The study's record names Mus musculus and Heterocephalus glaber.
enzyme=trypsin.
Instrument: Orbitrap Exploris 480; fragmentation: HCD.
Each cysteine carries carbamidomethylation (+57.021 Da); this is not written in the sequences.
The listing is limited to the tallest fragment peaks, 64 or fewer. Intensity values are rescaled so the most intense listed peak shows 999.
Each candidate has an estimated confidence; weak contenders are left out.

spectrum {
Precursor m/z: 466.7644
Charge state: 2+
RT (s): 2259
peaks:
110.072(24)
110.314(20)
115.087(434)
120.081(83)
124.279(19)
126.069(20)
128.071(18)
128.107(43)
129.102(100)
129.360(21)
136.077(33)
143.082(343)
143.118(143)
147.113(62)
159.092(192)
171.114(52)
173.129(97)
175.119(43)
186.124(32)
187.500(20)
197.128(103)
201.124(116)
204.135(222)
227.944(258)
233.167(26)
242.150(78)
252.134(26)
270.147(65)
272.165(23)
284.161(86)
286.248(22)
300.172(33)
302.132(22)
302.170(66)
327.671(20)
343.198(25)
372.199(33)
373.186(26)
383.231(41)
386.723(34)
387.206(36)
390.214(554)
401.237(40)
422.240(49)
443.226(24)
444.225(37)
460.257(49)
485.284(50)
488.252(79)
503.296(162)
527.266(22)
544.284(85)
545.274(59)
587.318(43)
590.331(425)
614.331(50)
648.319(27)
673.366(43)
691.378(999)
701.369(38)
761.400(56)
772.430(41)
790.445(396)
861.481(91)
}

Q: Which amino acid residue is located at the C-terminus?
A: Lysine [K].

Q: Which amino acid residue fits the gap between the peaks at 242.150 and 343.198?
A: The match is threonine (T): gap 101.048, residue mass 101.048.

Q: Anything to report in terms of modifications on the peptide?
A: No reportable modification.

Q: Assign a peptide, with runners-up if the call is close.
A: AAVTSLWGK
Probability correct: 99%
Could also be: none

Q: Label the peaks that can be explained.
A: 115.087 (a(2)), 129.102 (y(1)-18), 143.082 (b(2)), 143.118 (internal AV-28), 147.113 (y(1)), 159.092 (W immonium), 171.114 (internal AV), 173.129 (internal VT-28), 186.124 (y(2)-18), 201.124 (internal VT), 204.135 (y(2)), 242.150 (b(3)), 284.161 (internal TSL-18), 300.172 (internal LW), 302.170 (internal TSL), 343.198 (b(4)), 373.186 (y(3)-17), 386.723 (y(7)-18^2+), 387.206 (internal SLW), 390.214 (y(3)), 401.237 (internal VTSL), 422.240 (y(8)-18^2+), 444.225 (internal SLWG), 485.284 (y(4)-18), 488.252 (internal TSLW), 503.296 (y(4)), 590.331 (y(5)), 673.366 (y(6)-18), 691.378 (y(6)), 772.430 (y(7)-18), 790.445 (y(7)), 861.481 (y(8))

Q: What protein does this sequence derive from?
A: Hemoglobin subunit beta (LOC101696428, A0A0A7HRP5, Heterocephalus glaber), residues 10 to 18 (other genes whose proteins hold it: 1).

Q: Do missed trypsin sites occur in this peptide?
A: Zero.

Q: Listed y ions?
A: y1, y2, y3, y4, y5, y6, y7 and y8.